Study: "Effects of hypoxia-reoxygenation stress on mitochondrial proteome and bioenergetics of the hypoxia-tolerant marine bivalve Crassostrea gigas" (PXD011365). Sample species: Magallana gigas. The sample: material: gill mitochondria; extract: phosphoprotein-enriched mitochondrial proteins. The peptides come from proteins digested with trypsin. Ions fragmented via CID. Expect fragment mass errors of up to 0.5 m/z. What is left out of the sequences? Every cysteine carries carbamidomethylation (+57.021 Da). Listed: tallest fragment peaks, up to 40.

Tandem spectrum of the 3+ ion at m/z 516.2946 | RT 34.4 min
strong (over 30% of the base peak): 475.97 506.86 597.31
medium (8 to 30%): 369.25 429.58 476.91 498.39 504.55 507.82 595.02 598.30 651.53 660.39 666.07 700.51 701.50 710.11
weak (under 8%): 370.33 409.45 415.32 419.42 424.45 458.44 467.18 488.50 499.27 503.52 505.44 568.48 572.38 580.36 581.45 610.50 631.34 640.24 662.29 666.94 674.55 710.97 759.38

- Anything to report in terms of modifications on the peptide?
  No.

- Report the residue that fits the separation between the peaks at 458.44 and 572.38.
  The difference is 113.94, which corresponds to asparagine (N), residue mass 114.04.

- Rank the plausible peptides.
  KAQGPDLHQNVIVK (secure)

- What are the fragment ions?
  y(4) 458.44 | y(5) 572.38 | y(6) 700.51 | y(7)++ 419.42 | y(8)++ 475.97 | y(11)++ 610.50 | y(12)++ 674.55 | y(13)++ 710.11 | b(6) 597.31 | b(11)++ 595.02 | b(12)++ 651.53 | b(6) isotope 598.30

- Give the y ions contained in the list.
  y4, y5, y6, y7, y8, y11, y12 and y13.

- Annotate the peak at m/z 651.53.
  For m/z 651.53, the assignment is b(12)++: the first 12 residues (KAQGPDLHQNVI), charge 2+.

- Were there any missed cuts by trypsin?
  1 in total, after K1.

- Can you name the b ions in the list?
  b6, b11 and b12.